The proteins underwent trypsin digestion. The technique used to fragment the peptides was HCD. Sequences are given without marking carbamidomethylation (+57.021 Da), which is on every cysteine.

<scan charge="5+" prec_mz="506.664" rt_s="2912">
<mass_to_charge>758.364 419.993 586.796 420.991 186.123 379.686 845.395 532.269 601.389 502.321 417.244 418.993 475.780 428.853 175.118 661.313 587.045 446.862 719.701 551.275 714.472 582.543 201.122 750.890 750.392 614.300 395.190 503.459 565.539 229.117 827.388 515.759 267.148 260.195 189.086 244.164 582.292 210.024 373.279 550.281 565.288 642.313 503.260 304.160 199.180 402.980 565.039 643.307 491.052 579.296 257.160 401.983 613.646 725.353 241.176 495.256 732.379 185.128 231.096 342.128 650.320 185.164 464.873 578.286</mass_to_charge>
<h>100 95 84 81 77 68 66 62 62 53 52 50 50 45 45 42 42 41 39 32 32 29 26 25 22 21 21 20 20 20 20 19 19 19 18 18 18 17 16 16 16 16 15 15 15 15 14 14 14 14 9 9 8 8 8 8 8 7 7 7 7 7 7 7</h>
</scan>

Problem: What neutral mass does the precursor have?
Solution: 2528.284 Da, found by subtracting 1.00728 from the m/z and multiplying the difference by 5.

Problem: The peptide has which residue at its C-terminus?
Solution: Arginine [R].

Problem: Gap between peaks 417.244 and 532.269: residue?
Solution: Observed difference: 115.025. Matching residue: aspartate (D). Residue mass: 115.027.

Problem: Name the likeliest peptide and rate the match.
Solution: {"GKSTEEARKELQAAGKSPEDLER": "almost certain, 99%"}

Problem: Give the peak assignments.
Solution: {"758.36": "y6", "586.80": "y11 2+", "186.12": "b2", "379.69": "y6 2+", "845.40": "y7", "532.27": "y4", "417.24": "y3", "175.12": "y1", "661.31": "y5", "551.28": "y10 2+", "201.12": "int. DL-CO", "750.89": "b14 2+ isotope", "750.39": "b14 2+", "503.46": "precursor-NH3 5+ isotope", "229.12": "int. DL", "827.39": "y7-H2O", "515.76": "y9 2+", "189.09": "int. ST", "642.31": "y12-NH3 2+", "503.26": "precursor-NH3 5+", "304.16": "y2", "643.31": "y5-H2O", "257.16": "int. AGK", "495.26": "y22 5+", "231.10": "int. TE", "342.13": "int. PED", "578.29": "y11-NH3 2+"}